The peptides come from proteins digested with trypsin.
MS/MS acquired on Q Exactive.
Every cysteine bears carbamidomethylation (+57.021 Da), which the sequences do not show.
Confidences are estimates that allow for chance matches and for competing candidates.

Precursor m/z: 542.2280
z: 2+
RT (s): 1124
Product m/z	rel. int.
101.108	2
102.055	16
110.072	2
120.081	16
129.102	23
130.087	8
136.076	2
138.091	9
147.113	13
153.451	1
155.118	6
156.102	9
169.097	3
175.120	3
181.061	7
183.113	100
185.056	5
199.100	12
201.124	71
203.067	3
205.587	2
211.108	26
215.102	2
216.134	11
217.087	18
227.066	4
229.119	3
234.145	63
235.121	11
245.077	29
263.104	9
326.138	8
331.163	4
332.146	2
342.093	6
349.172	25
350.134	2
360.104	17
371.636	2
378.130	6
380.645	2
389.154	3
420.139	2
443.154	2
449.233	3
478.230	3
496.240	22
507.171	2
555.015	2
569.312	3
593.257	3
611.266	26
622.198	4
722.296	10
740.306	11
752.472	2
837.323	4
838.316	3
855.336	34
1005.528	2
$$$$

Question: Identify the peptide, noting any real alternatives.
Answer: EVDEDFDSK
Certainty: high, 99%

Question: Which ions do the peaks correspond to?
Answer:
imm. K 101.11
a1 102.06
imm. F 120.08
y1-H2O 129.10
y1-NH3 130.09
y1 147.11
internal-DS-H2O 185.06
a2 201.12
internal-DS 203.07
b2-H2O 211.11
internal-VD 215.10
y2-H2O 216.13
internal-DE-H2O 227.07
b2 229.12
y2 234.15
internal-DE 245.08
internal-DF 263.10
b3-H2O 326.14
y3-H2O 331.16
y3-NH3 332.15
internal-DED-H2O 342.09
y3 349.17
internal-FDS 350.13
internal-DED 360.10
internal-DFD 378.13
y4-H2O 478.23
y4 496.24
internal-DEDF 507.17
y5-H2O 593.26
y5 611.27
y6-H2O 722.30
y6 740.31
y7-H2O 837.32
y7-NH3 838.32
y7 855.34

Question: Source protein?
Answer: EF-hand domain-containing protein D2 (EFHD2, Q96C19), residues 139 to 147.

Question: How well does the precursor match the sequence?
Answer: The m/z calculates to 542.2275, so the error is +1.0 ppm.